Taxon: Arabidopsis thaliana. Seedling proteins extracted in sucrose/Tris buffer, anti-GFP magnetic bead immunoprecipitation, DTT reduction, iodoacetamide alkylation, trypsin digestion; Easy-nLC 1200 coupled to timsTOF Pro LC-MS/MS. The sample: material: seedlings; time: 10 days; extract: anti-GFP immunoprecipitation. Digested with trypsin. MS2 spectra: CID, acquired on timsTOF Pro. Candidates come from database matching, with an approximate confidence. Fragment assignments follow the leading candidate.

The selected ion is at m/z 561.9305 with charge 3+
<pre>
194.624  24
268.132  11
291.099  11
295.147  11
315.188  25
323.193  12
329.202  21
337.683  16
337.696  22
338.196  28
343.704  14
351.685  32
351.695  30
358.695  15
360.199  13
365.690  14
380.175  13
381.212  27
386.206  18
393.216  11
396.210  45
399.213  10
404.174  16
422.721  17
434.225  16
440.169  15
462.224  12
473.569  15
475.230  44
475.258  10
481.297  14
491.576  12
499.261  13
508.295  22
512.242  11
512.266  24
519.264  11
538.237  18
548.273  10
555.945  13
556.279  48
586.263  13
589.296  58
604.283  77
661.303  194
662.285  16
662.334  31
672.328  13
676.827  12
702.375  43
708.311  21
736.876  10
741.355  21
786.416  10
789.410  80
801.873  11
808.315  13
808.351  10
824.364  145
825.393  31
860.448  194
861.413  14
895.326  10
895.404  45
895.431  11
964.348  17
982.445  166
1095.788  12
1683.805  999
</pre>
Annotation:
- 1683.805: p
- 661.303: y6
- 860.448: b7
- 982.445: y9
- 824.364: y7
- 789.410: b6
- 604.283: y5
- 589.296: b4
- 895.404: y8
- 475.230: y4
- 702.375: b5
- 351.685: b5++
- 512.266: b8++
- 386.206: b6-H2O++
- 404.174: y7-NH3++
- 434.225: b3-H2O
- 555.945: p-H2O+++
- 586.263: y5-H2O
- 323.193: b2
- 295.147: b4++
- 548.273: y10++
Match: HK[+57.0215]EHISAYGEGNER
Reliability: very low, 15%
Also possible: H[+57.0215]KEHISAYGEGNER (very low, 10%); [+57.0215]-HKEHISAYGEGNER (very low, 10%)
These differ only in where the modification sits.
Measured neutral mass: 1682.770 Da